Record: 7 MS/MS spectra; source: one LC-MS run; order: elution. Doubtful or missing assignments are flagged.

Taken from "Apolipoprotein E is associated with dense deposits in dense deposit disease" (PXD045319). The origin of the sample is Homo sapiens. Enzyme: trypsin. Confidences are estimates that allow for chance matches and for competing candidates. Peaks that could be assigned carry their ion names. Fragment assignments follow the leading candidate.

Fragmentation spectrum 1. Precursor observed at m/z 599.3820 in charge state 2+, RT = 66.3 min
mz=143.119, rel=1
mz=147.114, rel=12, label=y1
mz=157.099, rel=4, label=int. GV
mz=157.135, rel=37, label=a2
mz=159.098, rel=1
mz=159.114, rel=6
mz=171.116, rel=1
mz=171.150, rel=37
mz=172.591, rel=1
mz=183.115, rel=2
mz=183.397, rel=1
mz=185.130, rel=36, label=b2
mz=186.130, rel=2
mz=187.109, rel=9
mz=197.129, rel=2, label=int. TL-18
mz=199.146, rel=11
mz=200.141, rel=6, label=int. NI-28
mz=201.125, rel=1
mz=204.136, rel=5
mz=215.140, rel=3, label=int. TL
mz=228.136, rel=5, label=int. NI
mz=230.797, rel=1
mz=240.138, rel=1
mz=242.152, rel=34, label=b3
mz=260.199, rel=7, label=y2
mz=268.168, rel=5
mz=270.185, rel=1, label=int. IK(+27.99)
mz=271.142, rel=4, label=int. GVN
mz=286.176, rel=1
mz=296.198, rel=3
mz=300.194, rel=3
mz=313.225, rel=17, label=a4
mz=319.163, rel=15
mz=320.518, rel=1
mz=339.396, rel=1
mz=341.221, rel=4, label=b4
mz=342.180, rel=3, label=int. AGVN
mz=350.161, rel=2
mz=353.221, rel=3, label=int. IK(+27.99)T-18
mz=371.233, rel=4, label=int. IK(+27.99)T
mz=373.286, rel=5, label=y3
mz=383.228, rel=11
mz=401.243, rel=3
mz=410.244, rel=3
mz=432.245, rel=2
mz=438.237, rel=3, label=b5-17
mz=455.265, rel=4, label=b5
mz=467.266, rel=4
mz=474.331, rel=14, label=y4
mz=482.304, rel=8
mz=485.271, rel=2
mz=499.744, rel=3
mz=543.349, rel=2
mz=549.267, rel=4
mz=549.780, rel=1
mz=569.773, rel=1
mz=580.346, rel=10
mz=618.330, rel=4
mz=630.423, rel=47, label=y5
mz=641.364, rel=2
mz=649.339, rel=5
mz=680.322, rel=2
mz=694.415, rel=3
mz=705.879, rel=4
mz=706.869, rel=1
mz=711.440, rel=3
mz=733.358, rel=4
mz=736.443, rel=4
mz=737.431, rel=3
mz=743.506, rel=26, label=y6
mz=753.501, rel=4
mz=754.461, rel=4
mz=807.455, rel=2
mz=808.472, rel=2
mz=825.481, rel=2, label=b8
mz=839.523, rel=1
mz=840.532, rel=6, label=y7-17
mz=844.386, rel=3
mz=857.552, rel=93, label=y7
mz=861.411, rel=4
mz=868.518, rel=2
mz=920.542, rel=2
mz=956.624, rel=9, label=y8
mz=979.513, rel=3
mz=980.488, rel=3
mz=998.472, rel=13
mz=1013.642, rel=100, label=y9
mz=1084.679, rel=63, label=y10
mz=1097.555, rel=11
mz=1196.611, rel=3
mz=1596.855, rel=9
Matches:
1. IAGVNIK(+27.99)TLLK (90%)
Mods: formylation on K7; Source protein: Complement factor H-related protein 5 (CFHR5, Q9BXR6); Measured neutral mass: 1196.749 Da

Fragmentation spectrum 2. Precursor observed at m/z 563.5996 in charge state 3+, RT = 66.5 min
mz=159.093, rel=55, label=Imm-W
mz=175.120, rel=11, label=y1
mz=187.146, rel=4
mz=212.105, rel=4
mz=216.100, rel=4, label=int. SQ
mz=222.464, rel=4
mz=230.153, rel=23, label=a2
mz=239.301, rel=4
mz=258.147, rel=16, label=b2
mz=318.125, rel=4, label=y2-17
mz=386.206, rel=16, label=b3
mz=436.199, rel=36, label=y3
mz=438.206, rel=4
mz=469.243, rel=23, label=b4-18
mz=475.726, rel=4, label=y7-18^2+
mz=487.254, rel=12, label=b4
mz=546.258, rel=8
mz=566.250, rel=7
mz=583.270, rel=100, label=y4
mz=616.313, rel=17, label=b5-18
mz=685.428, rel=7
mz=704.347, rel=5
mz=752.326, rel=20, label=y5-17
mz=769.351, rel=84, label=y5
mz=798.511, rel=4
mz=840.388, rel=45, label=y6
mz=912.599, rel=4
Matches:
1. (+57.02)-SLQTFSQAWFTC(+57.02)R (75%)
Measured neutral mass: 1687.777 Da

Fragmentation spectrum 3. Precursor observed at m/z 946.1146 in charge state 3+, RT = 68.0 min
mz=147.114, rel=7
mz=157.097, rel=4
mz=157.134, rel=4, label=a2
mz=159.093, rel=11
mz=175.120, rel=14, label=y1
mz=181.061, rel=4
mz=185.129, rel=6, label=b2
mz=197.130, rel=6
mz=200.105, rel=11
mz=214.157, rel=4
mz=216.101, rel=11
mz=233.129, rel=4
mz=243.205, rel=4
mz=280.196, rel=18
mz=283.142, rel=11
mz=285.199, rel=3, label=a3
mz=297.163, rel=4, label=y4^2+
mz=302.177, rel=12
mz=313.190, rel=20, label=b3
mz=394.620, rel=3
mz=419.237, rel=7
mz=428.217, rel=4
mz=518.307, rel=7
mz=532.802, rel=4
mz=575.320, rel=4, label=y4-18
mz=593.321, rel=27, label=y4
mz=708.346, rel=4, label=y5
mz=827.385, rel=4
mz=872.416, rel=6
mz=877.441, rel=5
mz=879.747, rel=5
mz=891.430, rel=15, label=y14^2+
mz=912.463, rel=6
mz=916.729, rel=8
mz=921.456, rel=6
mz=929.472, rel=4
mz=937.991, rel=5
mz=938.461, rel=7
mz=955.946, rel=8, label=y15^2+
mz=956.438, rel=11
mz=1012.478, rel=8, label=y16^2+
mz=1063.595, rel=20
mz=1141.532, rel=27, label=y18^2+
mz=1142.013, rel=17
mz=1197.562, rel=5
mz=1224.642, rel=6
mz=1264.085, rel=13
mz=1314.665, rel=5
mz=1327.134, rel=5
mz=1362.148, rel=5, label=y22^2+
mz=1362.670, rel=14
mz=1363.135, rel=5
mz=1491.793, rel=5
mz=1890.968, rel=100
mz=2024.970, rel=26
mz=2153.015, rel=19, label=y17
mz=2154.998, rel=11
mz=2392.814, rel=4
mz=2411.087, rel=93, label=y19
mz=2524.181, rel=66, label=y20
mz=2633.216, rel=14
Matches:
1. IAQLEEELEEEQSNMELLN(+0.98)DRFR (98%)
Mods: deamidation on N19; Source protein: Myosin-10 (MYH10, P35580); Measured neutral mass: 2835.322 Da

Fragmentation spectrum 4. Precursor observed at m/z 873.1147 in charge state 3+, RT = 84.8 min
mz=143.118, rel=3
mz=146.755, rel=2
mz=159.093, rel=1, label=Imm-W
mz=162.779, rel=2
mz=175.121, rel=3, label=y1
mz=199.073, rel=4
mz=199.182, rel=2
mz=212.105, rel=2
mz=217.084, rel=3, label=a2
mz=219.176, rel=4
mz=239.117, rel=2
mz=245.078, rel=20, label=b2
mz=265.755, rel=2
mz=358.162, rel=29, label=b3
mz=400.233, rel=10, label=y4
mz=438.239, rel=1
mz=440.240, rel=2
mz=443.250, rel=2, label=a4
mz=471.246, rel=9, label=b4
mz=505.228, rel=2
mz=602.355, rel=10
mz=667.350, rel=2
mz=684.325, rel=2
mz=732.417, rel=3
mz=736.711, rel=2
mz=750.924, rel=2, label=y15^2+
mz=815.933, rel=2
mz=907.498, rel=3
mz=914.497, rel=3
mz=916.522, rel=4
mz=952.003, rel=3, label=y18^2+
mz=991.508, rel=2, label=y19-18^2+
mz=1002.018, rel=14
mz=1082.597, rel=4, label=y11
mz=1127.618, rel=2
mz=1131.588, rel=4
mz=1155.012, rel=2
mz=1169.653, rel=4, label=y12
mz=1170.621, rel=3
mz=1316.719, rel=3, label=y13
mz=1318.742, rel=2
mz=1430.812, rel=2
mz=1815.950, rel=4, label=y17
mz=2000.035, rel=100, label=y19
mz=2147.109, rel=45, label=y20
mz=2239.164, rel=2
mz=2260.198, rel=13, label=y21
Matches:
1. DELLFPSWEALFSGSEGPLK(+14.02)PGAR (30%)
2. DELLFPSWEALFSGSE(+14.02)GPLKPGAR (10%)
Measured neutral mass: 2616.322 Da

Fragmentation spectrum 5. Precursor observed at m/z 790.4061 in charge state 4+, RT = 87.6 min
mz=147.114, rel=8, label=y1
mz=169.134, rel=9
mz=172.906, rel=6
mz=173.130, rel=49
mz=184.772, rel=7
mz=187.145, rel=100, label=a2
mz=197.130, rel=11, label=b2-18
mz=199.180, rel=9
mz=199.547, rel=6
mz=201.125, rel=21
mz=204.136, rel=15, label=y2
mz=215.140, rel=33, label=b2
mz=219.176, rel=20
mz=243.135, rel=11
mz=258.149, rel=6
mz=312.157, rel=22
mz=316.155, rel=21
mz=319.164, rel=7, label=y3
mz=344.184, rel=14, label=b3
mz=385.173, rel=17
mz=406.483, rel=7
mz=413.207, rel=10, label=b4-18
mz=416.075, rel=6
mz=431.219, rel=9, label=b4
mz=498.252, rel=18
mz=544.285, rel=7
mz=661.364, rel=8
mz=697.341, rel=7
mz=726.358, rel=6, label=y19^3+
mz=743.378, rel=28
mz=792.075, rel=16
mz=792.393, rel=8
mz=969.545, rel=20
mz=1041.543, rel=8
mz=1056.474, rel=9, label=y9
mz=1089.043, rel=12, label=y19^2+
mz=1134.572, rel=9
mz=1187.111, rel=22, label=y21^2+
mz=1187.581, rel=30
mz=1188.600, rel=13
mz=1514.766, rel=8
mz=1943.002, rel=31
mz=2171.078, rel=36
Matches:
1. TIESILEPVAQQISHLVIMH(+57.02)EEGEVDGK (25%)
Measured neutral mass: 3157.595 Da

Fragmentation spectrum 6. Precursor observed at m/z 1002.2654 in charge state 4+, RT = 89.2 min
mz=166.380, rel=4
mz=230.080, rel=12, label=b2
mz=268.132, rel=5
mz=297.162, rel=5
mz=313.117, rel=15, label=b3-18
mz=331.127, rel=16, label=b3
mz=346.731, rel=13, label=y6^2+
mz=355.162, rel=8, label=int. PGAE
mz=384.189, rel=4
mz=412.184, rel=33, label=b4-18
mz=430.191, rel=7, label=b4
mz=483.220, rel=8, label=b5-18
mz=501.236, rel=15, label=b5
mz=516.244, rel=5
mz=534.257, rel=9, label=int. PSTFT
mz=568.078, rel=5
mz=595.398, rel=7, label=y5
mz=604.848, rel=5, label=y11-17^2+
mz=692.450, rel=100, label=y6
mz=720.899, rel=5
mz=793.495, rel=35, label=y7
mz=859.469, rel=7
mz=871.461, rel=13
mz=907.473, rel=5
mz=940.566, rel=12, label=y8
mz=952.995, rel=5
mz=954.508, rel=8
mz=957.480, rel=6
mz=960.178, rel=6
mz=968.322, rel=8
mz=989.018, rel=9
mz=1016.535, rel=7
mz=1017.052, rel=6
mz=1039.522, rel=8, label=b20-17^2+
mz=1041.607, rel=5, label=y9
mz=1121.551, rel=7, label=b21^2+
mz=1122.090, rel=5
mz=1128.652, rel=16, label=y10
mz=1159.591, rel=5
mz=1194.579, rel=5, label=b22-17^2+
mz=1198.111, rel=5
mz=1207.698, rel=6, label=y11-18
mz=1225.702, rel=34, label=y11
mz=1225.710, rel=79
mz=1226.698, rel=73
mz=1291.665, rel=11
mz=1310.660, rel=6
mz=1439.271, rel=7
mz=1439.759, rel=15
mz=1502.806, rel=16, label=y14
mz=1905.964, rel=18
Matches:
1. (+57.02)-GDTVAPGAEGLLNLRPDDFVFYVGGYPSTFTPPPLLR (30%)
Measured neutral mass: 4005.032 Da

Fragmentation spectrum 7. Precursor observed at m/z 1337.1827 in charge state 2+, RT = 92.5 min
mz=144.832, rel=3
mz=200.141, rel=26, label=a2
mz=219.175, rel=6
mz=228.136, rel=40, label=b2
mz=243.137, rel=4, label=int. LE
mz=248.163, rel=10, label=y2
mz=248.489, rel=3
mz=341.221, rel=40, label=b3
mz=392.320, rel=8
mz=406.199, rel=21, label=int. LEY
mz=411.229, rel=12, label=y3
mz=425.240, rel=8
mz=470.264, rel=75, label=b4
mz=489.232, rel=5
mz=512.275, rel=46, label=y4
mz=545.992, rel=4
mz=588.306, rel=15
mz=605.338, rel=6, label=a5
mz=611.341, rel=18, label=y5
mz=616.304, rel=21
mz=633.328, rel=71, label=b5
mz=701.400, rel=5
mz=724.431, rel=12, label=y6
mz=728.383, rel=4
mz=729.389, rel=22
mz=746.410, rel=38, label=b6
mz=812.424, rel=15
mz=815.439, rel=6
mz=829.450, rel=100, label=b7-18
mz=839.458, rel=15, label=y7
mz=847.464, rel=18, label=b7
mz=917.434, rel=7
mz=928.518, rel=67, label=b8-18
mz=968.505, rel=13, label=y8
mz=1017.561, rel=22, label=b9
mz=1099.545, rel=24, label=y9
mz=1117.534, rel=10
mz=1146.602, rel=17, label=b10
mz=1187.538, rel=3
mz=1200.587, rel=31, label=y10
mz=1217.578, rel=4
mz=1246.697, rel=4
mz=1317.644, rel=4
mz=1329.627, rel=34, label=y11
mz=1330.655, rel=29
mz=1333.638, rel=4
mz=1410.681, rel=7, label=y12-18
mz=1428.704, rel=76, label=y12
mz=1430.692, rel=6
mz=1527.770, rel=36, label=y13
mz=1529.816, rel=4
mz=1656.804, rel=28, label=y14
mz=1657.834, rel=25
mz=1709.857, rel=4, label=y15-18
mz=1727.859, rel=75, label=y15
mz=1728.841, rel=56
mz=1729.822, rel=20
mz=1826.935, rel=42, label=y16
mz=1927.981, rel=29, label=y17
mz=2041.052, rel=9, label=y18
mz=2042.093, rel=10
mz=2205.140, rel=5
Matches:
1. (+57.02)-GILEYLTVAEVVETMEDLVTYTK (75%)
Measured neutral mass: 2672.351 Da